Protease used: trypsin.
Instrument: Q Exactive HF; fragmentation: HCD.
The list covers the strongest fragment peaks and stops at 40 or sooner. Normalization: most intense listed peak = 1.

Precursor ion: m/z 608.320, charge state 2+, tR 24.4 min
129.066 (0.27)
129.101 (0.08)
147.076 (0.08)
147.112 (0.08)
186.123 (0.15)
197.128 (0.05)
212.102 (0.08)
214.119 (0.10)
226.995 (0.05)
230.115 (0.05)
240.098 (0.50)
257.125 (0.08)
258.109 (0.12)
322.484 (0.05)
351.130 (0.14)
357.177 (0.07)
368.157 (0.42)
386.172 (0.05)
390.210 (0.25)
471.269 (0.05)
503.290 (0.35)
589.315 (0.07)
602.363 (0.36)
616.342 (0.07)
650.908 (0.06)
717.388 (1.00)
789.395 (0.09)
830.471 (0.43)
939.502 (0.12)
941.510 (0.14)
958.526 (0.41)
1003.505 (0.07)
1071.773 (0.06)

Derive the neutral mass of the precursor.
First m/z − 1.00728, then × 2: 1214.625 Da.

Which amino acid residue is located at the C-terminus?
Threonine, symbol T.

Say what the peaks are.
a2 (230.115) | b2-H2O (240.098) | QQ internal (257.125) | b2 (258.109) | QID internal (357.177) | b3-H2O (368.157) | b3 (386.172) | y3 (390.210) | y4 (503.290) | y5 (602.363) | y6 (717.388) | y7 (830.471) | y8-NH3 (941.510) | y8 (958.526)

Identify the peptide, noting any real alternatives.
EQQIDVINRT
Probability correct: 0.99

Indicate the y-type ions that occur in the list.
y3, y4, y5, y6, y7 and y8.

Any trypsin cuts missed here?
The sequence shows 1: after R9.

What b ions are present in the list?
b2 and b3.